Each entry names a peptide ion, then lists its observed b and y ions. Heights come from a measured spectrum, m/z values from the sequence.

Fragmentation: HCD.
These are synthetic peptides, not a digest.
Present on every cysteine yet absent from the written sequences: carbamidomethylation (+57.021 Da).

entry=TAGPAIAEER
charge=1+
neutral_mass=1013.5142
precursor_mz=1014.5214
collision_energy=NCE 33
	173.0921   3% <b2+>
	175.1190   100% <y1+>
	230.1135   6% <b3+>
	304.1616   97% <y2+>
	327.1663   5% <b4+>
	398.2034   38% <b5+>
	433.2041   9% <y3+>
	504.2412   17% <y4+>
	511.2875   29% <b6+>
	582.3246   10% <b7+>
	617.3253   8% <y5+>
	688.3624   3% <y6+>
	711.3672   5% <b8+>
	785.4152   15% <y7+>
	840.4098   5% <b9+>
	842.4366   17% <y8+>
	913.4738   10% <y9+>
$$$$

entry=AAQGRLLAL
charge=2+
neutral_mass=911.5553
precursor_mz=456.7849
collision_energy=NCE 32
	132.1019   90% <y1+>
	143.0815   32% <b2+>
	203.1390   45% <y2+>
	271.1401   4% <b3+>
	299.1770   3% <b6++>
	355.7190   6% <b7++>
	385.7478   4% <y7++>
	484.2627   17% <b5+>
	585.4083   5% <y5+>
	597.3467   29% <b6+>
	642.4297   100% <y6+>
	710.4308   61% <b7+>
	770.4883   91% <y7+>
	781.4679   40% <b8+>
	841.5254   10% <y8+>
$$$$

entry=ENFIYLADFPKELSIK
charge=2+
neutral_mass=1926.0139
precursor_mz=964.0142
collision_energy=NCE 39
	147.1128   9% <y1+>
	244.0928   100% <b2+>
	260.1969   4% <y2+>
	347.2289   7% <y3+>
	391.1612   54% <b3+>
	460.3130   9% <y4+>
	504.2453   6% <b4+>
	589.3555   8% <y5+>
	717.4505   3% <y6+>
	814.5033   26% <y7+>
	961.5717   11% <y8+>
	1076.5986   4% <y9+>
	1147.6357   8% <y10+>
	1260.7198   4% <y11+>
	1423.7832   5% <y12+>
$$$$

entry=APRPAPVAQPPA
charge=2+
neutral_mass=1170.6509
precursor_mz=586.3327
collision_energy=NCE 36
	187.1077   48% <y2+>
	284.1605   100% <y3+>
	295.6741   5% <b6++>
	325.1983   6% <b3+>
	345.2083   2% <b7++>
	380.7269   2% <b8++>
	493.2881   7% <b5+>
	689.4093   12% <b7+>
	760.4464   18% <b8+>
	888.5050   67% <b9+>
$$$$

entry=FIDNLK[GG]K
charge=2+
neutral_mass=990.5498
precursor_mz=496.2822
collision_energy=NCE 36
	147.1128   41% <y1+>
	261.1598   70% <b2+>
	389.2507   100% <y2+>
	502.3347   29% <y3+>
	616.3777   21% <y4+>
	731.4046   84% <y5+>
	844.4887   13% <y6+>
$$$$

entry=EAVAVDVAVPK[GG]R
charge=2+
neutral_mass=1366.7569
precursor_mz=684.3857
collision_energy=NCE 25
	175.1190   3% <y1+>
	201.0870   16% <b2+>
	300.1554   23% <b3+>
	371.1925   38% <b4+>
	417.2568   1% <y2+>
	470.2609   18% <b5+>
	499.2931   2% <y8++>
	514.3096   76% <y3+>
	534.8116   3% <y9++>
	584.3458   5% <y10++>
	585.2878   23% <b6+>
	613.3780   32% <y4+>
	684.4152   100% <y5+>
	755.3934   19% <b8+>
	783.4835   28% <y6+>
	854.4618   9% <b9+>
	898.5105   98% <y7+>
	997.5789   39% <y8+>
	1068.6160   32% <y9+>
	1167.6844   2% <y10+>
$$$$